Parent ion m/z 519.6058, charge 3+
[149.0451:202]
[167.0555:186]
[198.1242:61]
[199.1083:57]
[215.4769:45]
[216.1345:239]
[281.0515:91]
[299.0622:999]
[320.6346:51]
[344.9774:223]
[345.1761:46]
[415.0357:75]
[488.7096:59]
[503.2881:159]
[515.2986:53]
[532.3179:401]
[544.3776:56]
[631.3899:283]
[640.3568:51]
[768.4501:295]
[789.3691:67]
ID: SKEEESVHVTQRK (0.90)
Molecular formula: C64H109N21O24; Calculated mass: 1555.7954 Da; Mass error: +0.1 ppm; Share of listed intensity explained: 41%; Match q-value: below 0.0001; Taxon: Homo sapiens; Measured neutral mass: 1555.796 Da; Order not shown by the fragments: S1-K2, E4-V7, T10-K13
Peak assignments: 532.3179 [y4]; 768.4501 [y6]; 631.3899 [y5]; 216.1345 [b2]; 789.3691 [b7]; 198.1242 [b2-H2O]; 199.1083 [b2-NH3]; 515.2986 [y4-NH3]; 345.1761 [b3]

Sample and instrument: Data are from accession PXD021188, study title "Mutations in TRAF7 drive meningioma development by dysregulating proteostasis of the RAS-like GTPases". The biological material was derived from Homo sapiens. Experimental condition: material: primary meningeal cells; extract: tryptic digest, total proteome. Enzyme: trypsin. Spectra from Q Exactive HF.